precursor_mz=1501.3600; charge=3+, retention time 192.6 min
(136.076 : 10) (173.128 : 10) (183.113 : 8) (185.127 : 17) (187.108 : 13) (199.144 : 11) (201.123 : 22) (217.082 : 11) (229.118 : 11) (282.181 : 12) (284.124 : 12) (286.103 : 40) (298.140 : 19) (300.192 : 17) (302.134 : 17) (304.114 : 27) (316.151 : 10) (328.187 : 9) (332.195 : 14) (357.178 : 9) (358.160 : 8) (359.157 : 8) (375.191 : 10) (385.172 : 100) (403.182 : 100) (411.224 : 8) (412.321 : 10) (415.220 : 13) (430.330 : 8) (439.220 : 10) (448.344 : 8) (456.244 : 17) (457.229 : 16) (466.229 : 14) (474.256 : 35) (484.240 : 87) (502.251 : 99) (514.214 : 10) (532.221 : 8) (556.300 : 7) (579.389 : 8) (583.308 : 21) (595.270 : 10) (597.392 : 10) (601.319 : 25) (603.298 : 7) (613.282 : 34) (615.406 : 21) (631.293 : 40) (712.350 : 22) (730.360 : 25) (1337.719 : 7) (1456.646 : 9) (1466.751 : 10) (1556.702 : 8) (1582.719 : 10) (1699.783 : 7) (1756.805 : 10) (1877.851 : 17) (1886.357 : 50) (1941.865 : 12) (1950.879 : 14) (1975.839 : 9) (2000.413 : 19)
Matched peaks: imm Y 136.076, int. TV-CO 173.128, int. TV-H2O 183.113, int. AL 185.127, b2 187.108, int. VV 199.144, int. TV 201.123, int. DT 217.082, int. VE 229.118, int. TVV-H2O 282.181, b3-H2O 284.124, int. SDT-H2O 286.103, int. DTV-H2O 298.140, int. TVV 300.192, b3 302.134, int. SDT 304.114, int. DTV 316.151, int. VVE 328.187, int. IEN 357.178, b4-H2O 385.172, b4 403.182, int. DTVV 415.220, a5 474.256, b5-H2O 484.240, b5 502.251, b6-H2O 583.308, b6 601.319, b7-H2O 712.350, b7 730.360, y26++ 1556.702, y32-NH3++ 1877.851, y32++ 1886.357, y33-H2O++ 1941.865, y33++ 1950.879, y34++ 2000.413
Proposed peptide: VSDTVVEPYNATLSVHQLIENADETFC[Carbamidomethyl]IDNEALYDIC[Carbamidomethyl]SR selected as M+1 (low)

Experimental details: The biological material was derived from Homo sapiens. Enzyme used for proteolysis: trypsin. Ions fragmented via HCD.